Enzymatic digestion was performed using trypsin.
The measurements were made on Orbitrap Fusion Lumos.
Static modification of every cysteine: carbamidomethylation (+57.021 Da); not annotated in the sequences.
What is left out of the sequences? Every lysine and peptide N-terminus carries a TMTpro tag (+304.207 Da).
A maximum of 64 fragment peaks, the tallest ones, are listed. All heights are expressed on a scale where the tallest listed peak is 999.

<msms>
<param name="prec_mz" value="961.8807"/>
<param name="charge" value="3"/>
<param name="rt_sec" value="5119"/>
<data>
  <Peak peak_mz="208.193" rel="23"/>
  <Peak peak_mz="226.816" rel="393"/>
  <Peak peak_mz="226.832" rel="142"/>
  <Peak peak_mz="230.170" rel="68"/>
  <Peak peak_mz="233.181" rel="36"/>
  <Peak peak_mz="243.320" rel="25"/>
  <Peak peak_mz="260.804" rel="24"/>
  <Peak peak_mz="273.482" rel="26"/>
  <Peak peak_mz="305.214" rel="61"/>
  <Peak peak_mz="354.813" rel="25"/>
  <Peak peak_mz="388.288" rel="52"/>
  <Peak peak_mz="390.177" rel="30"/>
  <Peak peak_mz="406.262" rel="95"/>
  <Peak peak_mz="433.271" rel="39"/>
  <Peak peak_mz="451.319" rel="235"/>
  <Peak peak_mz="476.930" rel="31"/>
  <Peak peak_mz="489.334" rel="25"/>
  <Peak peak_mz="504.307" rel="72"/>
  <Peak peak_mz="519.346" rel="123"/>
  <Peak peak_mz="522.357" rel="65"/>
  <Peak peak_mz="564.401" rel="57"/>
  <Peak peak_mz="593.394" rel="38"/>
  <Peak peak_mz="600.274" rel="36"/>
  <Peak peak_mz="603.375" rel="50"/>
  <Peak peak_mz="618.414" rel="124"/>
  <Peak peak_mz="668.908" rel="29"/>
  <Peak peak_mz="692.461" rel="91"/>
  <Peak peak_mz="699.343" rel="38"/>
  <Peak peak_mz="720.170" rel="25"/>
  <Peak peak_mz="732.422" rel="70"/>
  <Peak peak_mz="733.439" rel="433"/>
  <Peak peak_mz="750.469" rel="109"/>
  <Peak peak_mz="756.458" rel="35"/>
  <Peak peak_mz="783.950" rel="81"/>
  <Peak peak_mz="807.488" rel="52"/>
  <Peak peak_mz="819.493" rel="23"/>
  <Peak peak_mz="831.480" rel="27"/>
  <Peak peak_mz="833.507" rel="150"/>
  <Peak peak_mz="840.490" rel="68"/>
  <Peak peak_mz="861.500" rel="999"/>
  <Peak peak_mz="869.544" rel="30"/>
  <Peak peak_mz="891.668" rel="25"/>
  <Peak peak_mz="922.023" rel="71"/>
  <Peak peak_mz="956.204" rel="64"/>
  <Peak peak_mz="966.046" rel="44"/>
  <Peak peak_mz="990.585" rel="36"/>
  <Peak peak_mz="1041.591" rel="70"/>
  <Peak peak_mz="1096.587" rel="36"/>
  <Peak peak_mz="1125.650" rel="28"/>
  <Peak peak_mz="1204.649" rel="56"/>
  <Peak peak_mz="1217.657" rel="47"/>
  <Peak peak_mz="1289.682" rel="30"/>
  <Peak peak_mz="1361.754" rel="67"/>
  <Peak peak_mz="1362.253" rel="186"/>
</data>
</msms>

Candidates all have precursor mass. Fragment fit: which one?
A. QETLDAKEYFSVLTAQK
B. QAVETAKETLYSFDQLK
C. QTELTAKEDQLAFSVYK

The answer is B.

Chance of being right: 0.99
Fragment ions: y1 at 451.319 | y3 at 692.461 | b9^2 at 783.950 | b2 at 504.307 | b11^2 at 922.023 | y6 at 1041.591 | b4 at 732.422 | b10^2 at 840.490 | prec-NH3^3 at 956.204 | tag ion at 305.214 | y2 at 564.401 | y7 at 1204.649 | y4 at 807.488 | b3 at 603.375 | y16-NH3^2 at 1217.657 | b1 at 433.271 | b14^2 at 1096.587 | b7^2 at 668.908 | b10-H2O^2 at 831.480